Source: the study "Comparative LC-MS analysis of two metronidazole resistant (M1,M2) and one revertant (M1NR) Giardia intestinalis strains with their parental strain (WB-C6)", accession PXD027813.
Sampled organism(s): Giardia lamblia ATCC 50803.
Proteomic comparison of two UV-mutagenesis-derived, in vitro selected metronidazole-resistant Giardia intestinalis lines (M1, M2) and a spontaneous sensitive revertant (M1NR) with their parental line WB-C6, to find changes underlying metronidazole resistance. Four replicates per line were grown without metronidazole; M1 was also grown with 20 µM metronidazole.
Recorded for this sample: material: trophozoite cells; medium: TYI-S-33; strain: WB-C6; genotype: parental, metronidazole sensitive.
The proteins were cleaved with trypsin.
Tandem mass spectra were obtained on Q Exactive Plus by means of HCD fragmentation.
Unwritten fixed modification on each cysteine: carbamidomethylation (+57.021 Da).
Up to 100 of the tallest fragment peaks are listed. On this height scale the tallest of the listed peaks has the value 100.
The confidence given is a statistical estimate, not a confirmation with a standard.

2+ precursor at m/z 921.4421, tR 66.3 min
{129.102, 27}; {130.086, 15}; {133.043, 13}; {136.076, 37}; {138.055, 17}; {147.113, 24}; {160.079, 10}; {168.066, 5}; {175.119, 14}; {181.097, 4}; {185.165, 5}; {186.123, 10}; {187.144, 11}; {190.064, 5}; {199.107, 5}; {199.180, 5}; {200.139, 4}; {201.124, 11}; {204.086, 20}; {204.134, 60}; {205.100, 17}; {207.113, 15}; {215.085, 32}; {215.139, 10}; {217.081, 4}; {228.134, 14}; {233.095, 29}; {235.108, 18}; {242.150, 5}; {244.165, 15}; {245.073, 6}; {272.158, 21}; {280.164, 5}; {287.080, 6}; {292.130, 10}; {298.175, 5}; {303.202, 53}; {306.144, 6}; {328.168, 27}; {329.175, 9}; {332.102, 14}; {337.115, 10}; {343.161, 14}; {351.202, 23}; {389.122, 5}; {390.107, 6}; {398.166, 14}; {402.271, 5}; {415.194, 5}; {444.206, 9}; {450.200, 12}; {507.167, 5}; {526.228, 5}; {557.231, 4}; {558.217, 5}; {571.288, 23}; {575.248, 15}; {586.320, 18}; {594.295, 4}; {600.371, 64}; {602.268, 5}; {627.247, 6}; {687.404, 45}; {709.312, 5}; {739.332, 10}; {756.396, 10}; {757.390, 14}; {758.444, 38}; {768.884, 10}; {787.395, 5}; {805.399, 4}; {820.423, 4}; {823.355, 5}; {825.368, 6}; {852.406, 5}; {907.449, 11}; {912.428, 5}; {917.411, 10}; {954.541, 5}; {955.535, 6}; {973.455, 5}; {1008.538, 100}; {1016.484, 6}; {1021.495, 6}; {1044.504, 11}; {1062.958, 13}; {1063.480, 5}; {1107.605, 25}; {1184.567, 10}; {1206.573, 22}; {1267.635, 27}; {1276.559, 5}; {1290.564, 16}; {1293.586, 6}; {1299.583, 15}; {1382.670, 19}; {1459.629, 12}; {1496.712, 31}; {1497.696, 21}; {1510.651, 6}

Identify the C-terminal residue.
K (lysine).

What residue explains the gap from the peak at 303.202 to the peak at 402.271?
Delta = 99.069; match: valine (V) (residue mass 99.068).

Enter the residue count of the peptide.
It has 17 residues.

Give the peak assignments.
147.113 is y_1+ +K; 204.134 is y_2+ +G; 303.202 is y_3+ +V; 402.271 is y_4+ +V; 600.371 is y_6+ +PT; 687.404 is y_7+ +S; 758.444 is y_8+ +A; 1008.538 is y_10+ +SY; 1107.605 is y_11+ +V; 1267.635 is y_12+ +C; 1382.670 is y_13+ +D; 1496.712 is y_14+ +N; 805.399 is y_15++ +I; 233.095 is b_2+ +MT; 575.248 is b_5+ +IND; 129.102 is y_1-H2O+; 130.086 is y_1-NH3+; 186.123 is y_2-H2O+; 215.085 is b_2-H2O+; 328.168 is b_3-H2O+; 558.217 is b_5-NH3+; 205.100 is a_2+; 912.428 is prec-H2O++; 181.097 is internal PT-H2O; 187.144 is internal TI-CO; 199.107 is internal PT; 200.139 is internal IN-CO; 201.124 is internal TV; 207.113 is internal YA-CO; 215.139 is internal TI; 228.134 is internal IN; 235.108 is internal YA; 280.164 is internal PTV-H2O; 298.175 is internal PTV; 343.161 is internal IND; 390.107 is internal NDC; 444.206 is internal TIND; 133.043 is Imm-C(cam); 136.076 is Imm-Y

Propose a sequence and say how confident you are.
MTINDCVSYASPTVVGK - 99%